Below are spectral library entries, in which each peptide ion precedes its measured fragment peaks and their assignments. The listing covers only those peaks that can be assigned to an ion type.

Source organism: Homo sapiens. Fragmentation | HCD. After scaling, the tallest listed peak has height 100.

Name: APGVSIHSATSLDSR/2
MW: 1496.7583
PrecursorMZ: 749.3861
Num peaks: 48
110.072 6 imm. H
141.102 8 a2+
155.082 6 PG internal
169.098 7 b2+
175.119 5 y1+
208.108 4 b3-H2O+
226.119 14 b3+
245.124 3 y2-NH3+
254.150 12 PGV internal
262.151 100 y2+
297.193 27 a4+
325.187 16 b4+
338.181 3 SIH internal
341.183 7 PGVS internal
377.179 5 y3+
394.208 9 b5-H2O+
412.219 7 b5+
454.269 2 PGVSI internal
478.235 6 y9-H2O++
487.239 15 y9++
497.310 12 a6+
507.296 8 b6-H2O+
525.304 8 b6+
543.783 2 y10++
577.296 5 y5+
587.295 11 y11++
634.368 7 a7+
636.830 6 y12++
644.355 2 b7-H2O+
662.364 15 b7+
665.341 15 y13++
678.344 11 y6+
704.864 2 y14-H2O++
713.870 39 y14++
731.385 9 b8-H2O+
740.382 35 precursor-H2O++
802.416 3 b9-H2O+
820.430 5 b9+
836.412 60 y8+
955.458 4 y9-H2O+
956.455 4 y9-H2O+ isotope
973.472 85 y9+
1086.551 16 y10+
1155.567 4 y11-H2O+
1173.586 44 y11+
1218.617 6 b13-H2O+
1236.628 25 b13+
1329.680 17 y13+
Probability: 99%

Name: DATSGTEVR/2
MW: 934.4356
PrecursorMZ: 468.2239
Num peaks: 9
159.077 91 a2+
175.119 16 y1+
187.072 34 b2+
274.188 97 y2+
403.228 15 y3+
504.284 21 y4+
561.300 89 y5+
648.332 100 y6+
749.385 23 y7+
Probability: 99%

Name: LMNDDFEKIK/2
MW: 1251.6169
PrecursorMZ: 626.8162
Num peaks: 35
120.081 23 imm. F
129.102 55 y1-H2O+
130.086 28 y1-NH3+
147.113 28 y1+
217.137 100 a2+
230.077 17 ND internal
240.134 18 EK-H2O internal
242.186 4 y2-H2O+
245.131 20 b2+
246.091 10 MN internal
258.146 6 EK internal
260.197 22 y2+
277.119 6 FE internal
345.103 16 NDD internal
378.128 6 DDF internal
388.291 26 y3+
392.144 4 DFE internal
405.213 4 FEK internal
476.146 5 MNDD internal
492.171 10 NDDF internal
496.240 4 y8-NH3++
499.317 4 y4-H2O+
504.753 17 y8++
507.171 5 DDFE internal
517.334 14 y4+
570.273 16 y9++
664.400 23 y5+
761.419 4 y6-H2O+
779.434 22 y6+
894.459 29 y7+
990.485 4 y8-H2O+
991.468 21 y8-NH3+
993.448 10 b8+
1008.500 75 y8+
1139.545 17 y9+
Probability: 99%

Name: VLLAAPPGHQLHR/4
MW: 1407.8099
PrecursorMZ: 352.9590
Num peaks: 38
110.072 48 imm. H
115.087 39 AA-CO internal
127.087 9 PG-CO internal
141.102 14 AP-CO internal
143.082 5 AA internal
155.081 20 PG internal
157.133 24 LA-CO internal
167.093 5 GH-CO internal
169.097 6 AP internal
175.119 48 y1+
185.128 31 LA internal
185.165 55 a2+
195.088 17 GH internal
199.180 18 LL-CO internal
213.160 42 b2+
227.175 14 LL internal
242.149 12 QL internal
256.165 11 LAA internal
292.140 10 PGH internal
298.212 11 LLA internal
312.178 14 y2+
314.506 7 y8+++
326.244 21 b3+
345.693 35 y5++
369.249 11 LLAA internal
374.203 26 y6++
397.281 14 b4+
414.217 7 y7-NH3++
420.199 7 PGHQ internal
422.730 100 y7++
425.261 22 y3+
471.256 80 y8++
533.284 6 PGHQL internal
536.291 6 y4-NH3+
553.320 41 y4+
690.378 11 y5+
747.400 26 y6+
844.453 46 y7+
Probability: 99%

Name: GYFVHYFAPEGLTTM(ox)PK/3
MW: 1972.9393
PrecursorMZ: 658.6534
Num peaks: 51
110.072 43 imm. H
120.081 50 imm. F
129.102 12 y1-H2O+
136.076 100 imm. Y
147.113 10 y1+
169.097 9 AP internal
193.097 50 a2+
199.108 56 PE-CO internal
221.092 13 b2+
226.155 15 y2-H2O+
227.102 66 PE internal
237.135 8 VH internal
244.165 68 y2+
273.135 7 HY-CO internal
284.124 32 PEG internal
301.129 17 HY internal
327.202 12 y3-CH4SO+
368.160 15 b3+
373.199 8 y7-H2O++
384.203 19 FVH internal
391.200 19 y3+
397.209 8 PEGL internal
400.197 7 VHY internal
428.250 9 y4-CH4SO+
448.195 9 HYF internal
463.253 17 y9-CH4SO++
486.248 11 y9-H2O++
492.248 36 y4+
495.252 73 y9++
519.235 14 HYFA internal
529.297 34 y5-CH4SO+
547.266 15 YFVH internal
576.295 15 a5+
593.296 87 y5+
604.288 30 b5+
642.382 9 y6-CH4SO+
699.403 50 y7-CH4SO+
706.382 18 y6+
739.361 12 a6+
763.401 91 y7+
767.351 35 b6+
828.446 24 y8-CH4SO+
874.435 16 y8-H2O+
886.427 13 a7+
892.444 41 y8+
914.420 43 b7+
925.498 22 y9-CH4SO+
957.460 20 a8+
985.456 92 b8+
989.496 30 y9+
1268.568 12 b11+
Probability: 99%